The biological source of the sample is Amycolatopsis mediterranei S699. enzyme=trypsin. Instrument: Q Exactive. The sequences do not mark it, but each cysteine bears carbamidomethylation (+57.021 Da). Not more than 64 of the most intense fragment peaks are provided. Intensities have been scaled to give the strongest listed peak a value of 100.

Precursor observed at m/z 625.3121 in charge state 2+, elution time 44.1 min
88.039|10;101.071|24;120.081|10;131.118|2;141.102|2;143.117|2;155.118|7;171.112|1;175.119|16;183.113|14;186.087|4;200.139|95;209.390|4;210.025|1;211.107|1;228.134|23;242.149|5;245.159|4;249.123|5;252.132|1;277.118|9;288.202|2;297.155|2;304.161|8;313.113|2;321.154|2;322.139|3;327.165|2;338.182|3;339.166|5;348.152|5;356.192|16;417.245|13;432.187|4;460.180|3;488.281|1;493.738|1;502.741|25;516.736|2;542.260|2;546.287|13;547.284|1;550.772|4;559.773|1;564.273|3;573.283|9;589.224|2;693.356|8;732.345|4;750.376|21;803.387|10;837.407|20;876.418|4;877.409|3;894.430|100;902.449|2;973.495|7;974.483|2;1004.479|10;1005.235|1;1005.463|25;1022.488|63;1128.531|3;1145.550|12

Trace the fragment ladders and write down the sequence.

The precursor at m/z 625.3121 with charge 2+ has a neutral mass of 1248.610 Da.

Beginning at water plus a proton (19.018), read the y ions from the C-terminus:
y1 175.119: +156.101 = R
y2 304.161: +129.042 = E
y3 417.245: +113.084 = L/I
y4 546.287: +129.042 = E
y5 693.356: +147.069 = F
y6 750.376: +57.020 = G
y7 837.407: +87.031 = S
y8 894.430: +57.023 = G
y9 1022.488: +128.058 = Q
Intact peptide (MH+) less the final y ion: 227.13 = a gap that may be A + R, or L/I + N, or Q + V (this step gives no order)

Stepping through the b ions from the N-terminus, beginning from a proton (1.007):
b2 228.134: +227.127 = a gap that may be A + R, or L/I + N, or Q + V (this step gives no order)
b3 356.192: +128.058 = Q

Reading, N- to C-terminus: [227.127]QGSGFELER (unresolved stretches are given as masses). I and L are not distinguished.

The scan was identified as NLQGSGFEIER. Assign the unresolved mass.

The gap of 227.127 is NL, calculated 227.127.
Peptide mass: 1248.610 Da (calculated).

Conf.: 99%
Interpreted peaks: 101.071 is imm Q, 120.081 is imm F, 175.119 is y1, 186.087 is internal-QG, 200.139 is a2, 211.107 is b2-NH3, 228.134 is b2, 242.149 is internal-LQ, 249.123 is internal-FE-CO, 277.118 is internal-FE, 304.161 is y2, 338.182 is b3-H2O, 339.166 is b3-NH3, 356.192 is b3, 417.245 is y3, 502.741 is y9-H2O++, 546.287 is y4, 559.773 is y10-NH3++, 693.356 is y5, 750.376 is y6, 837.407 is y7, 876.418 is y8-H2O, 877.409 is y8-NH3, 894.430 is y8, 1004.479 is y9-H2O, 1005.463 is y9-NH3, 1022.488 is y9